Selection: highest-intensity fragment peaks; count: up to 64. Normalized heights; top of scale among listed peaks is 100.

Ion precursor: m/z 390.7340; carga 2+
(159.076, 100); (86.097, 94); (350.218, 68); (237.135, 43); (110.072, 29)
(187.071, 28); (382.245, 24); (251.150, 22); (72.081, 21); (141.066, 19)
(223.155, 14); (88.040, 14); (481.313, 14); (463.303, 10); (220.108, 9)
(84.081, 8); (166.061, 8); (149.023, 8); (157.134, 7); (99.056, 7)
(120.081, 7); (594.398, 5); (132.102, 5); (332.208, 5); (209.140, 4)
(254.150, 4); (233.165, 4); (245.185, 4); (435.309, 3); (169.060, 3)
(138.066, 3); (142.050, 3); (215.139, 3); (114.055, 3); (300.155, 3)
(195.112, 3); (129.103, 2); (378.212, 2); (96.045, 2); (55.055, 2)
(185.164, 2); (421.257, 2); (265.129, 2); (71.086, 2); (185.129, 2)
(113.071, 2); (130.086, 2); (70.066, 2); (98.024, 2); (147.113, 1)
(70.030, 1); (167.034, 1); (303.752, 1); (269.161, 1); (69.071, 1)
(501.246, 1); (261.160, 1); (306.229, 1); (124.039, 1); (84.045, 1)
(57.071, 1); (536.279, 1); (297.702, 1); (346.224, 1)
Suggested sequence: DALVHIL
Assignment confidence: very likely, 95%
Could also be: -
Matched intensity: 79%; Cleavages seen: 5 of 6; Organism: Fructobacillus tropaeoli; Observed mass: 779.453 Da; Stretches of unproven order: D1-A2
Fragment ions:
(159.076, 100) [a(2)]; (86.097, 94) [immonium L/I]; (350.218, 68) [internal LVH]; (237.135, 43) [internal VH]; (110.072, 29) [immonium H]
(187.071, 28) [b(2)]; (382.245, 24) [y(3)]; (251.150, 22) [internal HI]; (72.081, 21) [immonium V]; (141.066, 19) [?]
(223.155, 14) [internal HI-CO]; (88.040, 14) [a(1)]; (481.313, 14) [y(4)]; (463.303, 10) [y(4)-H2O]; (220.108, 9) [?]
(84.081, 8) [?]; (166.061, 8) [?]; (149.023, 8) [?]; (157.134, 7) [internal AL-CO]; (99.056, 7) [?]
(120.081, 7) [?]; (594.398, 5) [y(5)]; (132.102, 5) [y(1)]; (332.208, 5) [?]; (209.140, 4) [internal VH-CO]
(254.150, 4) [?]; (233.165, 4) [?]; (245.185, 4) [y(2)]; (435.309, 3) [?]; (169.060, 3) [b(2)-H2O]
(138.066, 3) [?]; (142.050, 3) [?]; (215.139, 3) [?]; (114.055, 3) [?]; (300.155, 3) [b(3)]
(195.112, 3) [?]; (129.103, 2) [?]; (378.212, 2) [?]; (96.045, 2) [?]; (55.055, 2) [?]
(185.164, 2) [?]; (421.257, 2) [internal ALVH]; (265.129, 2) [?]; (71.086, 2) [?]; (185.129, 2) [internal AL]
(113.071, 2) [?]; (130.086, 2) [?]; (70.066, 2) [?]; (98.024, 2) [?]; (147.113, 1) [?]
(70.030, 1) [?]; (167.034, 1) [?]; (303.752, 1) [?]; (269.161, 1) [?]; (69.071, 1) [?]
(501.246, 1) [?]; (261.160, 1) [?]; (306.229, 1) [?]; (124.039, 1) [?]; (84.045, 1) [?]
(57.071, 1) [?]; (536.279, 1) [b(5)]; (297.702, 1) [y(5)++]; (346.224, 1) [?]

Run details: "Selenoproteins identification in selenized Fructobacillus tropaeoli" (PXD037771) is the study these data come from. The specimen is from Fructobacillus tropaeoli. Experimental condition: strain: CRL 2034; material: cell-free extract; medium: MRSf; time: 24 h growth; extract: size-exclusion chromatography selenium peak fraction, trypsin digest. Proteins were cut into peptides with trypsin. Instrument and fragmentation method: Q Exactive HF, HCD.